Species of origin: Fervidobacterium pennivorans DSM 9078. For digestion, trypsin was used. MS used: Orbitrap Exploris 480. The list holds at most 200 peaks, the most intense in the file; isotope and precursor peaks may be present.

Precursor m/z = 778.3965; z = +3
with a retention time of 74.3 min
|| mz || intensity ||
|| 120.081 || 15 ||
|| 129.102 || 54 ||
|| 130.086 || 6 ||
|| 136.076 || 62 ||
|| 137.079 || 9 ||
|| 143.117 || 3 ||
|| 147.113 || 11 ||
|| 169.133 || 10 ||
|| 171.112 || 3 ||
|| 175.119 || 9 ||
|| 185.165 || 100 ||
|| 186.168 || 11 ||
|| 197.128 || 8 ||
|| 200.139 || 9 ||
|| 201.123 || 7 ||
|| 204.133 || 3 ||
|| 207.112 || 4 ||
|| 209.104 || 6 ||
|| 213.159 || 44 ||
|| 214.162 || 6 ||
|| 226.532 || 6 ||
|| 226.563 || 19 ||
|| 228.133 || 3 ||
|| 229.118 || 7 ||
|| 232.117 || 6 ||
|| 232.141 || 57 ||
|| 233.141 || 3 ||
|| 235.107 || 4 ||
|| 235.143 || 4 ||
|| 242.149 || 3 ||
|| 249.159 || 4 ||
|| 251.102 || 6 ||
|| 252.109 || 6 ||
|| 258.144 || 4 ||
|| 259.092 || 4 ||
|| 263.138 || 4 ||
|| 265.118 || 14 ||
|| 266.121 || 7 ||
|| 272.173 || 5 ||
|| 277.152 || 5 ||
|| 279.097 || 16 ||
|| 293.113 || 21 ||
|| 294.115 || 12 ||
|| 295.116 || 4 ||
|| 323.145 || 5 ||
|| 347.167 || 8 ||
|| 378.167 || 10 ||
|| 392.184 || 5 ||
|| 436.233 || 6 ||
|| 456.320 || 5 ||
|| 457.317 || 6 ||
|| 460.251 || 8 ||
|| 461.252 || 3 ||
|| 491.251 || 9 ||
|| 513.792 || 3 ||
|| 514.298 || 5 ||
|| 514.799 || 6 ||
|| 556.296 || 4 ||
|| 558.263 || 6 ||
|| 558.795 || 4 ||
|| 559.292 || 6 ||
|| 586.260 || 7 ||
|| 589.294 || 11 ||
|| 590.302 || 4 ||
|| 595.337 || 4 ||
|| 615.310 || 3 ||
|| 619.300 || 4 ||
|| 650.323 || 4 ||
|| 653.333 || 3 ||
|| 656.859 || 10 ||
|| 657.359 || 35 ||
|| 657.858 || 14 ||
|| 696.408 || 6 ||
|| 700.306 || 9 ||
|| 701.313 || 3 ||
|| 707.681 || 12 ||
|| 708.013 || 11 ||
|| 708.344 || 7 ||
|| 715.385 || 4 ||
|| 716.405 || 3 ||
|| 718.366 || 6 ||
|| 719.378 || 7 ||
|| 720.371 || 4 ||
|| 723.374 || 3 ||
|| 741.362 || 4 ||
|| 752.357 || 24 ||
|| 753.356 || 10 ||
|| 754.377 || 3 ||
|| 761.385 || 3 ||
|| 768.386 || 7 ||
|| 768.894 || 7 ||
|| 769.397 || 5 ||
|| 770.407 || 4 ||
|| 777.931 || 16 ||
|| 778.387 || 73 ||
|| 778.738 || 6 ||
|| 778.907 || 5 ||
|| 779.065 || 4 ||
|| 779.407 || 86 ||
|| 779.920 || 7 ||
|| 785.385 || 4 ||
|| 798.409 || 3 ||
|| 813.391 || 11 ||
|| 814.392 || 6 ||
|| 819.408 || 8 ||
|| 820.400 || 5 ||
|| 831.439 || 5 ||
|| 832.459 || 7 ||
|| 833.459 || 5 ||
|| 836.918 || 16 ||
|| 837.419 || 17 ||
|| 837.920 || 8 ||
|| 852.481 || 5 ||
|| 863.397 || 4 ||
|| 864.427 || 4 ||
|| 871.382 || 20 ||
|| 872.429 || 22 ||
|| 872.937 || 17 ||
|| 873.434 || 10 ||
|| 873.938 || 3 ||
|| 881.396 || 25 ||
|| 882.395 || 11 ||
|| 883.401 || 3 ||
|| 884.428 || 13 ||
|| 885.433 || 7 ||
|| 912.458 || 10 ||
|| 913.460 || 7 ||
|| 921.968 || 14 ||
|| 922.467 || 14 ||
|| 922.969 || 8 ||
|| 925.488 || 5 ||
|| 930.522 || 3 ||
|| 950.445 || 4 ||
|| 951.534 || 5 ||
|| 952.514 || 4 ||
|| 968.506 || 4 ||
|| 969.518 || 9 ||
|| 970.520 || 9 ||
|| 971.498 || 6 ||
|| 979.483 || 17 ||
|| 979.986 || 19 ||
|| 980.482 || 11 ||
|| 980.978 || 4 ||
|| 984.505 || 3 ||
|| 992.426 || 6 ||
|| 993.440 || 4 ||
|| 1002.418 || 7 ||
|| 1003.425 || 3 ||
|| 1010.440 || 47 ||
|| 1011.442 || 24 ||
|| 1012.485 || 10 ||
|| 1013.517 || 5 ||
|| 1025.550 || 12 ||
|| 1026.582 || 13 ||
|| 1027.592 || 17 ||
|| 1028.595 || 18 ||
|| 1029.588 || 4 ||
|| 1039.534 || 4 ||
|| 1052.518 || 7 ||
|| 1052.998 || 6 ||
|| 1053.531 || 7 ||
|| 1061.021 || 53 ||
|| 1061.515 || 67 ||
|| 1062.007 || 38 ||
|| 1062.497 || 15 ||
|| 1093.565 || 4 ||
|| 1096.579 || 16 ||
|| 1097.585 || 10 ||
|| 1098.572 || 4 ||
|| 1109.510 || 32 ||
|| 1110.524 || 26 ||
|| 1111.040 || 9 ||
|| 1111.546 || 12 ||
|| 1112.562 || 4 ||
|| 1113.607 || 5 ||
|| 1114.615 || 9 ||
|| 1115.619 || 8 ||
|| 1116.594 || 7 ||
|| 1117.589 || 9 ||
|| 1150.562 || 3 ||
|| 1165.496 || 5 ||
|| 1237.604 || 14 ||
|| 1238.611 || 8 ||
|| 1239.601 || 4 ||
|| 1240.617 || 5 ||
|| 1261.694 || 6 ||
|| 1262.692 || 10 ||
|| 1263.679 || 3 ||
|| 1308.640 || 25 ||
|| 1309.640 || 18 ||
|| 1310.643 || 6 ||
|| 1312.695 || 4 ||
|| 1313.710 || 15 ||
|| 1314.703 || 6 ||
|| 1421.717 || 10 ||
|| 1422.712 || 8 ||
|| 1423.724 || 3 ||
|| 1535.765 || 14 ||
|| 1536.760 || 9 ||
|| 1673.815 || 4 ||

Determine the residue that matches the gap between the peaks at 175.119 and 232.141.
The match is glycine (G): gap 57.022, residue mass 57.021.

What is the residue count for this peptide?
The peptide has 20 residues.

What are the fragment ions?
136.076 is Y immonium, 137.079 is Y immonium isotope, 143.117 is internal VA-CO, 171.112 is internal VA, 175.119 is y1, 185.165 is a2, 186.168 is a2 isotope, 200.139 is internal AK, 201.123 is internal VE-CO, 209.104 is internal AH, 213.159 is b2, 214.162 is b2 isotope, 228.133 is internal NI, 229.118 is internal VE, 232.141 is y2, 235.143 is internal VY-CO, 251.102 is internal YD-CO, 252.109 is internal HN, 259.092 is internal EE, 263.138 is internal VY, 265.118 is internal EY-CO, 279.097 is internal YD, 293.113 is internal EY, 323.145 is internal AHN, 347.167 is y3, 378.167 is internal VYD, 436.233 is internal AHNI, 460.251 is y4, 461.252 is y4 isotope, 491.251 is b4, 589.294 is y5, 590.302 is y5 isotope, 619.300 is y10++, 707.681 is y18+++, 708.013 is y18+++ isotope, 708.344 is y18+++ 2nd isotope, 752.357 is y6, 753.356 is y6 isotope, 768.386 is y13++, 768.894 is y13++ isotope, 769.397 is y13++ 2nd isotope, 798.409 is b7, 836.918 is y14++, 837.419 is y14++ isotope, 837.920 is y14++ 2nd isotope, 864.427 is b15-NH3++, 872.429 is y15++, 872.937 is y15++ isotope, 873.434 is y15++ 2nd isotope, 873.938 is y15++ 3rd isotope, 881.396 is y7, 882.395 is y7 isotope, 883.401 is y7 2nd isotope, 912.458 is b8, 913.460 is b8 isotope, 921.968 is y16++, 922.467 is y16++ isotope, 922.969 is y16++ 2nd isotope, 979.483 is y17++, 979.986 is y17++ isotope, 980.482 is y17++ 2nd isotope, 980.978 is y17++ 3rd isotope, 992.426 is y8-H2O, 1010.440 is y8, 1011.442 is y8 isotope, 1025.550 is b9, 1061.021 is y18++, 1061.515 is y18++ isotope, 1096.579 is b10, 1097.585 is b10 isotope, 1109.510 is y9, 1237.604 is y10, 1238.611 is y10 isotope, 1308.640 is y11, 1309.640 is y11 isotope, 1310.643 is y11 2nd isotope, 1421.717 is y12, 1422.712 is y12 isotope, 1423.724 is y12 2nd isotope, 1535.765 is y13, 1536.760 is y13 isotope

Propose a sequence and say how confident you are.
* LVYDVAHNIAKVEEYEIDGR (prob. 99%)